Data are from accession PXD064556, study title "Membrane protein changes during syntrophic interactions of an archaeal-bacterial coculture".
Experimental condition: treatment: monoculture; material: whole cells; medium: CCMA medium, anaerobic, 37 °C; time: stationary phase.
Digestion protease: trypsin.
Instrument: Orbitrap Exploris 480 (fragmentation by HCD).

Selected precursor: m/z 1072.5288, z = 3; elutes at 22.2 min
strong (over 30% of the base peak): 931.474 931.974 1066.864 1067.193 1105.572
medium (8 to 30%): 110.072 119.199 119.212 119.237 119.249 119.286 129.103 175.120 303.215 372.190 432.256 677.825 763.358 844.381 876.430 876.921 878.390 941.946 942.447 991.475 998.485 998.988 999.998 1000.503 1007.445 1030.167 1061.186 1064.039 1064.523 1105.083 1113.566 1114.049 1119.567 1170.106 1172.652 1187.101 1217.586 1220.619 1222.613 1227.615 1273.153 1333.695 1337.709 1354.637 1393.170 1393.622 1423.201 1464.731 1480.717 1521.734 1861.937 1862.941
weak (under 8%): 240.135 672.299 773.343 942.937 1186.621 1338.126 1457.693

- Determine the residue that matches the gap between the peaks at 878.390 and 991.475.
  Gap 113.085: leucine or isoleucine (L/I), residue mass 113.084.

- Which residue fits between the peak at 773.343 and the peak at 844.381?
  The spacing comes out at 71.038. That corresponds to alanine (A), residue mass 71.037.

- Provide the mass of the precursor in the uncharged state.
  The value is 3214.565 Da, the product of (m/z − 1.00728) and 3.

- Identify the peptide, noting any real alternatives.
  KQDGNETAYPIHPSNVMITKLDESDEKR (secure, 99%)

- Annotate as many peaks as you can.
  y1 at 175.12 | y2 at 303.22 | y3 at 432.26 | y6 at 763.36 | y7 at 878.39 | y8 at 991.48 | y9 at 1119.57 | y10 at 1220.62 | y11 at 1333.70 | y12 at 1464.73 | y16 at 1861.94 | y16(2+) at 931.47 | y17(2+) at 1000.00 | y19(2+) at 1105.08 | y20(2+) at 1186.62 | b3 at 372.19 | b6 at 672.30 | b7 at 773.34 | b8 at 844.38 | b9 at 1007.45 | b11 at 1217.59 | b12 at 1354.64 | b12(2+) at 677.83 | b16(2+) at 876.43 | b17(2+) at 941.95 | b18(2+) at 998.49 | b2-NH3 at 240.14 | precursor-NH3(3+) at 1066.86 | imm(H) at 110.07 | y16(2+) 13C at 931.97 | b17(2+) 13C at 942.45 | b18(2+) 13C at 998.99 | y17(2+) 13C at 1000.50 | precursor-NH3(3+) 13C at 1067.19 | y16 13C at 1862.94

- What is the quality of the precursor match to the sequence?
  m/z (calc) = 1072.5261; error = +2.5 ppm.

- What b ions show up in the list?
  b3, b6, b7, b8, b9, b11, b12, b16, b17 and b18.

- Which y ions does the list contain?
  y1, y2, y3, y6, y7, y8, y9, y10, y11, y12, y16, y17, y19 and y20.